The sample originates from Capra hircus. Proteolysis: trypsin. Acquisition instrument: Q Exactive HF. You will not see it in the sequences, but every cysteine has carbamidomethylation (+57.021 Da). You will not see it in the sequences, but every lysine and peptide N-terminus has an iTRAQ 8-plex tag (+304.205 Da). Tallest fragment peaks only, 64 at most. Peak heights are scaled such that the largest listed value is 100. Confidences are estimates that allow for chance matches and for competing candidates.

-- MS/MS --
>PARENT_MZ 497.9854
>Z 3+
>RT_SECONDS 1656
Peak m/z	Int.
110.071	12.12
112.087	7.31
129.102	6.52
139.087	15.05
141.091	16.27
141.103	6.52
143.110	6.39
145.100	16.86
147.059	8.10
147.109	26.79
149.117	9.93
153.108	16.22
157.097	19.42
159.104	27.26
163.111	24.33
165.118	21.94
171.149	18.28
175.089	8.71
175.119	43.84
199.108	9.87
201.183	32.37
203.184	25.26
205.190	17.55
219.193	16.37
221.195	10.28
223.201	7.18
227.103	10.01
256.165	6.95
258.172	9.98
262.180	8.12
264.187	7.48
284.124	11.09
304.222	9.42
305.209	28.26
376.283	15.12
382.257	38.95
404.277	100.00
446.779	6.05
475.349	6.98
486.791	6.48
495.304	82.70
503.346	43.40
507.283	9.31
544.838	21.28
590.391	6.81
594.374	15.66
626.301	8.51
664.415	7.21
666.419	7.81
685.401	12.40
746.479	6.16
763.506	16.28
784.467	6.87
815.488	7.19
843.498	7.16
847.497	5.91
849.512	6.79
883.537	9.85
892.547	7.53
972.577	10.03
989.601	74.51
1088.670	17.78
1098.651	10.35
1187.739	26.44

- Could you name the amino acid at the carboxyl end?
  Arginine [R].

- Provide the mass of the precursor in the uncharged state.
  Evaluating 3 × (m/z − 1.00728) gives 1490.934 Da.

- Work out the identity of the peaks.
  - b1, 404.277
- y6^2, 495.304
- y6, 989.601
- y1, 175.119
- b2, 503.346
- y4^2, 382.257
- tag ion, 305.209
- y7^2, 544.838
- internal GV, 157.097
- y7, 1088.670
- y4, 763.506
- a1, 376.283
- internal PEG, 284.124
- y6-NH3, 972.577
- internal PE, 227.103
- internal PE-CO, 199.108
- y5, 892.547
- R-NH3 immonium, 112.087
- internal PEGVK, 815.488
- a2, 475.349
- y2-NH3, 590.391
- internal GV-CO, 129.102
- y6-NH3^2, 486.791
- y4-NH3, 746.479
- y5^2, 446.779

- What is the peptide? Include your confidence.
  VVPEGVKR [very strong, 99%]

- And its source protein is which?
  Complement C5 (A0A8C2PES8), residues 929 to 936; the same sequence is also encoded elsewhere (other genes: 1).

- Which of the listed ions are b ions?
  b1 and b2.

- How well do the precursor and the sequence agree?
  The expected m/z is 497.9871, making the error -3.4 ppm.

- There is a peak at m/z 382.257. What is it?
  m/z 382.257 is due to y4^2, that is, the last 4 residues (GVKR), charge 2+.